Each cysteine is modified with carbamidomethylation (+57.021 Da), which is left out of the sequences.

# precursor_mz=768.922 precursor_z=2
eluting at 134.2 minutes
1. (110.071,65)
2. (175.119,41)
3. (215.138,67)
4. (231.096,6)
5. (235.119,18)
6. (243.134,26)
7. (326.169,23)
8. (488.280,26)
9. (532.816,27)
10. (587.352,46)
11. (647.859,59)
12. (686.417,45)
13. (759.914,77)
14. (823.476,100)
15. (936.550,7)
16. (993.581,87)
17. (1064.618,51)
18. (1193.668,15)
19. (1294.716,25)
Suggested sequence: ELTEAGLHVVALER - 0.99
Modified residues: none
Formula: C67H113N19O22
Protein match: Gluconate 2-dehydrogenase flavoprotein subunit (PP_3383, Q88HH5)
Protein positions: 25-38
Species: Pseudomonas putida
Stretches of unproven order: E1-L2, A11-E13
Explained peaks:
H immonium	110.07
y1	175.12
a2	215.14
int. TE	231.10
b2	243.13
b3-18	326.17
y4	488.28
y10^2+	532.82
y5	587.35
y12^2+	647.86
y6	686.42
precursor-18^2+	759.91
y7	823.48
y8	936.55
y9	993.58
y10	1064.62
y11	1193.67
y12	1294.72

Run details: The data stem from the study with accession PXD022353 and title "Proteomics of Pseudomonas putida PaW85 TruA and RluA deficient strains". organism=Pseudomonas putida KT2440. Enzyme used for proteolysis: trypsin. Mass spectrometer: LTQ Orbitrap XL.